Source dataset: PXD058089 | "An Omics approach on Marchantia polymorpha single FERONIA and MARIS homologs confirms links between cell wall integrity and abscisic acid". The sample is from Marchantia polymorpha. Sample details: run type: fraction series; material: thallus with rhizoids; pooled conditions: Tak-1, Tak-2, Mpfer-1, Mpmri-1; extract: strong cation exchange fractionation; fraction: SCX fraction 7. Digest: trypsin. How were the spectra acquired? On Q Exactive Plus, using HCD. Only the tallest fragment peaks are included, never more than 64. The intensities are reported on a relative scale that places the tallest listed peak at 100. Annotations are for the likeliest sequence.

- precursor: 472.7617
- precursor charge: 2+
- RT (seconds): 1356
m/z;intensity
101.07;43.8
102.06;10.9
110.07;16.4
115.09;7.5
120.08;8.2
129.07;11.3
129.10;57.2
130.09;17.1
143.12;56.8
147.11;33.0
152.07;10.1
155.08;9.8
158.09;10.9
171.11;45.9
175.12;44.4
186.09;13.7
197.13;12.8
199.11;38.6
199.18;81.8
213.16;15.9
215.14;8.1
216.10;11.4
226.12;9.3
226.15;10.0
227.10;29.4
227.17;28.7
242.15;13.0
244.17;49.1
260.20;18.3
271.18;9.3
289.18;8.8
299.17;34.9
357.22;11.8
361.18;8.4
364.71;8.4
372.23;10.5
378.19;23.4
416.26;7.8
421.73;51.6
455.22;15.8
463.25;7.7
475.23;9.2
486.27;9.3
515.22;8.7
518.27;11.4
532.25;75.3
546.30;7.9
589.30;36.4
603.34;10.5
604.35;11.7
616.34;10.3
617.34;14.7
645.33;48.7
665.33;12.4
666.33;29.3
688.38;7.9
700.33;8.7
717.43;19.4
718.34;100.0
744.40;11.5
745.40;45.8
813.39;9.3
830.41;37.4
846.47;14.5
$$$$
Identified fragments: 175.12 y1 +R | 518.27 y4 +NTQ | 589.30 y5 +A | 718.34 y6 +E | 227.17 b2 +LL | 158.09 y1-NH3 | 700.33 y6-H2O | 199.18 a2 | 101.07 Q immonium | 102.06 E immonium
Leading candidate: LLEANTQR
Conf.: 95%
Modifications: none; Theoretical neutral mass: 943.5087 Da; Cleavages seen: 4 of 7; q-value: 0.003; Protein: Nucleoporin Nup133/Nup155-like N-terminal domain-containing protein (AXG93_4031s1120, A0A176WFD6); Taxon: Marchantia polymorpha